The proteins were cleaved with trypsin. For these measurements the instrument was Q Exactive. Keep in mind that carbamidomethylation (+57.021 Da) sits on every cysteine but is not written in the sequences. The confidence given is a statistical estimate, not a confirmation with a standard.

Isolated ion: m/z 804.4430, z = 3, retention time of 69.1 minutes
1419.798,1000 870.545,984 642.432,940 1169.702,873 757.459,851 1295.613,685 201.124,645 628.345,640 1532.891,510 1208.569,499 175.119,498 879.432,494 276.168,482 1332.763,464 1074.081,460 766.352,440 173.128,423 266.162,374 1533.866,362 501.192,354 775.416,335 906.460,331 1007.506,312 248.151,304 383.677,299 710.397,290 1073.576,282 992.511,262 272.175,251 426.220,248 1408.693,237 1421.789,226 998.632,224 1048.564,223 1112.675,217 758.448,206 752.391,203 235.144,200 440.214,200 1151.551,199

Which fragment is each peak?
ion	m/z
y1 +R	175.12
y5	642.43
y6 +D	757.46
y7 +L	870.55
y8 +K	998.63
y9 +N	1112.68
y10 +G	1169.70
y11 +Y	1332.76
y12 +S	1419.80
y12^2	710.40
y13 +I	1532.89
y19^2	1073.58
b2 +HK	266.16
b7	766.35
b7^2	383.68
b8 +I	879.43
b8^2	440.21
b9 +I	992.51
b2-H2O	248.15
internal-IS-CO	173.13
internal-IS	201.12
y19^2 13C	1074.08

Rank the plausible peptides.
1. HKDAQDAIISYGNKLDLLLQR (firm)

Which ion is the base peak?
Peak at m/z 1419.798, assigned y12: the last 12 residues (SYGNKLDLLLQR), charge 1+.

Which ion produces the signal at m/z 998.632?
m/z: 998.632 | Ion: y8 | Description: the last 8 residues (KLDLLLQR), charge 1+

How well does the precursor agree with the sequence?
The computed m/z is 804.4396; the error is therefore +4.3 ppm.